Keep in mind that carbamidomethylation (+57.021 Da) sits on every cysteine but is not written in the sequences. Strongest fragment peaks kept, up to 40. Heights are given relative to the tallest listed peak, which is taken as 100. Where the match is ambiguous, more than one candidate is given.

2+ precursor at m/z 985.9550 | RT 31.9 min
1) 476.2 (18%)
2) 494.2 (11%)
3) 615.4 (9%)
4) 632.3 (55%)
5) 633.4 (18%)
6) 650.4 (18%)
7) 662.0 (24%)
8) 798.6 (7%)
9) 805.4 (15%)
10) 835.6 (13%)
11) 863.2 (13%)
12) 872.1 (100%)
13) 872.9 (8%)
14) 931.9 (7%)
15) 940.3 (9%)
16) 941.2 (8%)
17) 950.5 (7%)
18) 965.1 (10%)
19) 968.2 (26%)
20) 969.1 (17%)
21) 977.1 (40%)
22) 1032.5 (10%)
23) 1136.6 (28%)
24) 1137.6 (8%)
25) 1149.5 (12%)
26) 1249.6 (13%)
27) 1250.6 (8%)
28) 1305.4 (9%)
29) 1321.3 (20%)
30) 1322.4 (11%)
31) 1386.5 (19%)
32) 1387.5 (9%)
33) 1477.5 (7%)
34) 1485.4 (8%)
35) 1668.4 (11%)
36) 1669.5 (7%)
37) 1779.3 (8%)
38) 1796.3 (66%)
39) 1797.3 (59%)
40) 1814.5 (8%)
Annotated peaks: 494.2 = y4, 650.4 = y5 +R, 662.0 = y11^2+, 798.6 = y14^2+ +SGE, 872.1 = y15^2+ +F, 1149.5 = b10, 1321.3 = b12 +GD, 1477.5 = b13 +R, 476.2 = y4-H2O, 632.3 = y5-H2O, 805.4 = y7-NH3, 1032.5 = y9-NH3, 1305.4 = y11-NH3, 977.1 = precursor-H2O^2+, 633.4 = y5-H2O 13C
Candidates, best first:
1. VEFSGECLNLGDRGFDR (very likely, 90%)
Modified residues: only the fixed ones; Molecular formula: C83H127N25O29S; Intensity explained: 48%; Backbone bonds with an ion: 6 of 16; Source protein: Beta-crystallin B1 (Crybb1, P02523); Precursor neutral mass: 1969.895 Da; Residues the ladder does not order: V1-E2, S4-E6, C7-L10, G11-D12, G14-R17

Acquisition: Species: Rattus norvegicus. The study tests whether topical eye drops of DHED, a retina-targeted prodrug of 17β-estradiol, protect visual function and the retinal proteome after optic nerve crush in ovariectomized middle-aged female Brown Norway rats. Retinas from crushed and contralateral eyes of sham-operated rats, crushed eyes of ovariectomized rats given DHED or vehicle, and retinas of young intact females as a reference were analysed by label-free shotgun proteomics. Digested with trypsin. Acquisition was done on LTQ Orbitrap Velos. The fragment scans are low resolution (about ±0.5 m/z).